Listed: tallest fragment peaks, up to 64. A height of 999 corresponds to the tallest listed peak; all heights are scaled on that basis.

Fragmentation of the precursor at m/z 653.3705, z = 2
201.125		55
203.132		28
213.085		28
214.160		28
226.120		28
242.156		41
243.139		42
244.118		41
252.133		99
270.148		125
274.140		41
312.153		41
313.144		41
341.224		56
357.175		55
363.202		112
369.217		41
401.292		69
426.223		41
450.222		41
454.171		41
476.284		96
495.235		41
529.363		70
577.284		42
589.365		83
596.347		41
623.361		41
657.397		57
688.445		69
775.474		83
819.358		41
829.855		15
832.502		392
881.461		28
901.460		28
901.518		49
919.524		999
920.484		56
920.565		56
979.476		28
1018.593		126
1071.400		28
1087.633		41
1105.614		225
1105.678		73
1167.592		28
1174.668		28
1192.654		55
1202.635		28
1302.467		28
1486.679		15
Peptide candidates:
* LSSVSGSVIISTR | 99%
Mods: none
Calculated mass: 1304.7300 Da
Bonds covered: 10 of 12
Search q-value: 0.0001
Protein: Claudin 15-like b (cldn15lb, A0A060W658)
Protein positions: 31-43
Neutral mass: 1304.726 Da
Annotated peaks:
201.125		55 [b2]
203.132		28 [?]
213.085		28 [?]
214.160		28 [?]
226.120		28 [?]
242.156		41 [?]
243.139		42 [?]
244.118		41 [?]
252.133		99 [?]
270.148		125 [b3-18]
274.140		41 [internal SSV]
312.153		41 [?]
313.144		41 [?]
341.224		56 [?]
357.175		55 [?]
363.202		112 [y3]
369.217		41 [b4-18]
401.292		69 [?]
426.223		41 [?]
450.222		41 [?]
454.171		41 [?]
476.284		96 [y4]
495.235		41 [?]
529.363		70 [?]
577.284		42 [?]
589.365		83 [y5]
596.347		41 [?]
623.361		41 [?]
657.397		57 [?]
688.445		69 [y6]
775.474		83 [y7]
819.358		41 [?]
829.855		15 [?]
832.502		392 [y8]
881.461		28 [?]
901.460		28 [?]
901.518		49 [y9-18]
919.524		999 [y9]
920.484		56 [?]
920.565		56 [?]
979.476		28 [?]
1018.593		126 [y10]
1071.400		28 [?]
1087.633		41 [?]
1105.614		225 [y11]
1105.678		73 [?]
1167.592		28 [?]
1174.668		28 [?]
1192.654		55 [y12]
1202.635		28 [?]
1302.467		28 [?]
1486.679		15 [?]

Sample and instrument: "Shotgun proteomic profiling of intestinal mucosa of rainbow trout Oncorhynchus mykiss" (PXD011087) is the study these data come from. Organism(s): Oncorhynchus mykiss. The sample: material: posterior intestinal mucosa; treatment: Yersinia ruckeri biotype 1 (CSF007-82) bath exposure; time: 3 days post exposure; extract: FASP tryptic digest. Protease: trypsin. Recorded on TripleTOF 5600.